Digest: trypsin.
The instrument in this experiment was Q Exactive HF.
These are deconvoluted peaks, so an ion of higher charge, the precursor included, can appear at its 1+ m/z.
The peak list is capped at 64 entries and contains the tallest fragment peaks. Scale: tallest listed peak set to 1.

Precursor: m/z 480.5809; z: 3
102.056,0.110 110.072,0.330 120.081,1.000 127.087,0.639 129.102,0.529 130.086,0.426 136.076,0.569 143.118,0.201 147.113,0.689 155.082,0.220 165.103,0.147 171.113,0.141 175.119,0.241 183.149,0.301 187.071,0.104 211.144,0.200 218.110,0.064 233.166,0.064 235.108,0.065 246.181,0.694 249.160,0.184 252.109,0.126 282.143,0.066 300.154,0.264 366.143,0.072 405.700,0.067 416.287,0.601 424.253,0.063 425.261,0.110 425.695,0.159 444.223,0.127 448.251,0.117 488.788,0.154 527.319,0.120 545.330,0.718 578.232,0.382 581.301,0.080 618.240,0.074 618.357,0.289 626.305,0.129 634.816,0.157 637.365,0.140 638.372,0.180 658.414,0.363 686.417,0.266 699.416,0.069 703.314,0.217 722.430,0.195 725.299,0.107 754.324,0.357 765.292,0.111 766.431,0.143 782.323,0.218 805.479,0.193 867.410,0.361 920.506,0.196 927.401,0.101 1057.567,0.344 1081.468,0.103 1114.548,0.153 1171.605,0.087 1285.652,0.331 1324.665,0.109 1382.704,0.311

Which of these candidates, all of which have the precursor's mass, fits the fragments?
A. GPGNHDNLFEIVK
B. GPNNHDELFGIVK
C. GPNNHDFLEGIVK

(C)
Per candidate, the matched b and y ions number 7 for A, 11 for B and 14 for C.

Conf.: 99%
Peak identities: y1 (147.113), y2 (246.181), y4 (416.287), y5 (545.330), y6 (658.414), y7 (805.479), y8 (920.506), y9 (1057.567), y10 (1171.605), y11 (1285.652), y12 (1382.704), b2 (155.082), b7 (782.323), b10 (1081.468), y1-18 (129.102), y1-17 (130.086), y5-18 (527.319), y11-17^2 (634.816), b4-17 (366.143), b7-17 (765.292), a2 (127.087), a7 (754.324), internal GI-28 (143.118), internal GI (171.113), internal EG (187.071), internal NH (252.109), internal LEG-18 (282.143), internal LEG (300.154), internal PNNHD (578.232), internal PNNHDF (725.299), Imm-E (102.056), Imm-H (110.072), Imm-F (120.081)